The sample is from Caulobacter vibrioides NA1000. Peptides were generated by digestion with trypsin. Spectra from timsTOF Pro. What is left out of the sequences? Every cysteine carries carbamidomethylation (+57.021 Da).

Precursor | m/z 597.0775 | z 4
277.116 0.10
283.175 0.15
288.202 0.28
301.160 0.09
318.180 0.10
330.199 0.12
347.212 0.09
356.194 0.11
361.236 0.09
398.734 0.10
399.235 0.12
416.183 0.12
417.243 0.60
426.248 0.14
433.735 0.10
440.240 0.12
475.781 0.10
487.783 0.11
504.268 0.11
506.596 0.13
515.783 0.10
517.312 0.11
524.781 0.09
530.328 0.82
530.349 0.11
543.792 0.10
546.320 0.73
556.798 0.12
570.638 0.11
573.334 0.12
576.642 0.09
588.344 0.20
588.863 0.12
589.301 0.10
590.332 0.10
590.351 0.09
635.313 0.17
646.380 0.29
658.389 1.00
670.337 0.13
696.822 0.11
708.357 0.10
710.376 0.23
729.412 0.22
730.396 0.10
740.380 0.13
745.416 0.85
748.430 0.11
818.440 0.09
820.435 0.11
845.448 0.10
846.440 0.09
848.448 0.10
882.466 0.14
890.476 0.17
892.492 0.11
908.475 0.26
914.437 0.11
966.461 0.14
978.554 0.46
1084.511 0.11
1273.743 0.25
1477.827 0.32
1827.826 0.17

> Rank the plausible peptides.
1) KAFVAAPGHVLISADYSQIELR [0.99]

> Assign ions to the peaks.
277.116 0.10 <none>
283.175 0.15 <none>
288.202 0.28 <y2+>
301.160 0.09 <none>
318.180 0.10 <internal-AFV>
330.199 0.12 <none>
347.212 0.09 <b3+>
356.194 0.11 <none>
361.236 0.09 <none>
398.734 0.10 <none>
399.235 0.12 <y3-H2O+>
416.183 0.12 <none>
417.243 0.60 <y3+>
426.248 0.14 <none>
433.735 0.10 <none>
440.240 0.12 <b9++>
475.781 0.10 <none>
487.783 0.11 <none>
504.268 0.11 <none>
506.596 0.13 <none>
515.783 0.10 <none>
517.312 0.11 <b5+>
524.781 0.09 <none>
530.328 0.82 <y4+>
530.349 0.11 <none>
543.792 0.10 <none>
546.320 0.73 <b11++>
556.798 0.12 <none>
570.638 0.11 <none>
573.334 0.12 <none>
576.642 0.09 <b17+++>
588.344 0.20 <b6+>
588.863 0.12 <none>
589.301 0.10 <none>
590.332 0.10 <none>
590.351 0.09 <none>
635.313 0.17 <none>
646.380 0.29 <b13++>
658.389 1.00 <y5+>
670.337 0.13 <none>
696.822 0.11 <none>
708.357 0.10 <none>
710.376 0.23 <none>
729.412 0.22 <none>
730.396 0.10 <b15-H2O++>
740.380 0.13 <none>
745.416 0.85 <y6+>
748.430 0.11 <none>
818.440 0.09 <none>
820.435 0.11 <none>
845.448 0.10 <none>
846.440 0.09 <none>
848.448 0.10 <none>
882.466 0.14 <none>
890.476 0.17 <y7-H2O+>
892.492 0.11 <none>
908.475 0.26 <y7+>
914.437 0.11 <none>
966.461 0.14 <none>
978.554 0.46 <b10+>
1084.511 0.11 <none>
1273.743 0.25 <b13-H2O+>
1477.827 0.32 <b15+>
1827.826 0.17 <none>

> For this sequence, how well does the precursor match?
The m/z calculates to 597.0786, so the error is -1.8 ppm.

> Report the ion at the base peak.
What appears at m/z 658.389 is y5+, namely the last 5 residues (QIELR), charge 1+.

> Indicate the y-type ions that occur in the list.
y2, y3, y4, y5, y6 and y7.

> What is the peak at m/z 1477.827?
The peak at m/z 1477.827 belongs to b15+, i.e. the first 15 residues (KAFVAAPGHVLISAD), charge 1+.